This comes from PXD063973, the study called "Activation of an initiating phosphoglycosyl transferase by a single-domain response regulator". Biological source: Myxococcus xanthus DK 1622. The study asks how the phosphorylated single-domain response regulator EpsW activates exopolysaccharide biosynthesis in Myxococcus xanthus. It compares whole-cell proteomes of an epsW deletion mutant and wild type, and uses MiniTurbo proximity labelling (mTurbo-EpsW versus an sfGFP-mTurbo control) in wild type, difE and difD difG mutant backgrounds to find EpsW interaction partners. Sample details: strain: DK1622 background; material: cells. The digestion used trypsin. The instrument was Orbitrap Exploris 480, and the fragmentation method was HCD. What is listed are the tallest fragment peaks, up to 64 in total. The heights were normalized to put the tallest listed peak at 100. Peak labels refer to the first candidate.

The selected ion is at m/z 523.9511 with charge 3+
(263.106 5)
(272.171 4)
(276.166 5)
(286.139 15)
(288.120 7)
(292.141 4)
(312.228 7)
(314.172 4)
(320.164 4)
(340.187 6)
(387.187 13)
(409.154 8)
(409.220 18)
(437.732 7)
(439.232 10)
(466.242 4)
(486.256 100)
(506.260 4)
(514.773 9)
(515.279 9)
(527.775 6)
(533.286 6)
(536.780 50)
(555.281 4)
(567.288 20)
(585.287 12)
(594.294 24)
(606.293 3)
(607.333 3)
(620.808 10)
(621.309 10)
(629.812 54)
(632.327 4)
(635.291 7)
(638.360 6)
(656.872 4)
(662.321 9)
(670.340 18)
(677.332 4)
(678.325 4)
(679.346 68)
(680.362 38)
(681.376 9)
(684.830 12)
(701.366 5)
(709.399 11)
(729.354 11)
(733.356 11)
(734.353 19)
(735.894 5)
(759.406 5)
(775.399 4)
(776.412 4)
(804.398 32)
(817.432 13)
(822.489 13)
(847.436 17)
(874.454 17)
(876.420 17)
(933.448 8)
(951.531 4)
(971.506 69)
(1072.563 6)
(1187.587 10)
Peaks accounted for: 276.17 is y2 +TR, 439.23 is y3 +Y, 567.29 is y4 +Q, 817.43 is y6 +HI, 409.22 is y6^2, 874.45 is y7 +G, 437.73 is y7^2, 971.51 is y8 +P, 486.26 is y8^2, 1072.56 is y9 +T, 536.78 is y9^2, 1187.59 is y10 +D, 594.29 is y10^2, 629.81 is y11^2 +A, 679.35 is y12^2 +V, 735.89 is y13^2 +I, 312.23 is b3 +VIV, 527.78 is y9-H2O^2, 585.29 is y10-H2O^2, 620.81 is y11-H2O^2, 670.34 is y12-H2O^2, 286.14 is internal-VAD, 288.12 is internal-ADT, 292.14 is internal-PGH, 387.19 is internal-VADT, 506.26 is internal-IQYT, 533.29 is internal-PGHIQ, 621.31 is y11-H2O^2 13C
Best match: VIVADTPGHIQYTR
ID confidence: firm
Mods: none | Error: +0.2 ppm | Cleavages seen: 11 of 13 | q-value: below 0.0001 | Protein match: sulfate adenylyltransferase (cysN, Q1D9W7) | Location: 119-132 | Neutral mass: 1568.831 Da | Order not shown by the fragments: H9-I10, T13-R14